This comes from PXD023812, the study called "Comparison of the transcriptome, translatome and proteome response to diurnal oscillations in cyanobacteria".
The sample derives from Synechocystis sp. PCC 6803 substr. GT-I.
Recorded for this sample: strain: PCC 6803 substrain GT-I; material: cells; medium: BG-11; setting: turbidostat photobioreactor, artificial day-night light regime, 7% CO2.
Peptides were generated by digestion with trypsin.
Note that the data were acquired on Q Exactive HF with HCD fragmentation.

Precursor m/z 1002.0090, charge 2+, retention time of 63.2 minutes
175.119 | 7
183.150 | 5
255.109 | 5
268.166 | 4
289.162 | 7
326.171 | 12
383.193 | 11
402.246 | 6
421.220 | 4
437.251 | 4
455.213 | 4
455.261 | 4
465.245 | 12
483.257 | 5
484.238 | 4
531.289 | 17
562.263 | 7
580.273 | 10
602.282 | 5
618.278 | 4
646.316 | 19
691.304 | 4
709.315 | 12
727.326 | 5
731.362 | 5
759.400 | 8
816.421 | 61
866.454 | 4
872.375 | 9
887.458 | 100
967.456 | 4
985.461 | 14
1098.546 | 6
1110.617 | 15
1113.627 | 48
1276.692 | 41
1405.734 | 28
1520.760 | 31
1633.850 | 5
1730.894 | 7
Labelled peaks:
175.119: y1
289.162: y2
402.246: y3
531.289: y4
646.316: y5
759.400: y6
816.421: y7
887.458: y8
1113.627: y10
1276.692: y11
1405.734: y12
1520.760: y13
1633.850: y14
1730.894: y15
483.257: b6
727.326: b8
255.109: b4-H2O
465.245: b6-H2O
580.273: b7-H2O
709.315: b8-H2O
872.375: b9-H2O
985.461: b10-H2O
1098.546: b11-H2O
455.261: a6
268.166: int GPL
326.171: int PLD
383.193: int GPLD
455.213: int PLDE
618.278: int PLDEY
731.362: int PLDEYL
Call: GGTGPLDEYLIAGIDEINR
Certainty: secure
Mods: none
Elemental formula: C87H139N23O31
Calculated monoisotopic mass: 2002.0007 Da
Mass error: +1.4 ppm
Matched intensity: 90%
Cleavages seen: 14 of 18
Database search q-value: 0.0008
Protein match: C-phycocyanin alpha subunit (cpcA, Q54715)
Protein positions: 102-120
Taxon: Synechocystis sp.
Neutral mass: 2002.003 Da